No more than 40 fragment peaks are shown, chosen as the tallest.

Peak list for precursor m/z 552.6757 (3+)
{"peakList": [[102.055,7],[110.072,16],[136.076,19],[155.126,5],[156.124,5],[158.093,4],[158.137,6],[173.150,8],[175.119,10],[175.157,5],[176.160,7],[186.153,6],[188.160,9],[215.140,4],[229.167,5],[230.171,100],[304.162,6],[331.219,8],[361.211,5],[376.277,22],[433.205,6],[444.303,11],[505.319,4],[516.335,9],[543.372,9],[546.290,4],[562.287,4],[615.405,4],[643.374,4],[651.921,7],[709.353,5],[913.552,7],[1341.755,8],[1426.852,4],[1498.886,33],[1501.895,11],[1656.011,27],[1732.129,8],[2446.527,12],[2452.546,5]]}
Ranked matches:
1) [TMT6plex]-MNSLTFK[TMT6plex]K[TMT6plex], fairly confident, 90%
Molecular formula: C67[13C]12H133N14[15N]3O18S; Theoretical neutral mass: 1655.0049 Da; Error: +0.2 ppm; Explained intensity: 36%; Bonds covered: 3 of 7; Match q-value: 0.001; Source protein: Dedicator of cytokinesis protein 7 (DOCK7, Q96N67); Position in protein: 1381-1388; Taxon: Homo sapiens; Precursor neutral mass: 1655.005 Da; Residues whose order the peaks leave open: N2-S3, L4-K7
Fragment annotation: 230.17 = intact tag; 361.21 = b1; 376.28 = y1; 562.29 = b3; 1656.01 = precursor

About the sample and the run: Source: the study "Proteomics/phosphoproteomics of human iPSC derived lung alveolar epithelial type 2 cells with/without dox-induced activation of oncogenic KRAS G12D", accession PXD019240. The sample under study is from Homo sapiens. Conditions of this sample: strain: iPSC line with NKX2-1 GFP and SFTPC tdTomato reporters; material: iPSC-derived alveolar epithelial type 2 cells; genotype: doxycycline-inducible KRAS G12D in AAVS1; extract: whole proteome; tmt mix: doxycycline vs vehicle. Digested with trypsin. Data acquired on Q Exactive HF-X. Fragments with a clear isotope pattern were recalculated as singly charged ions.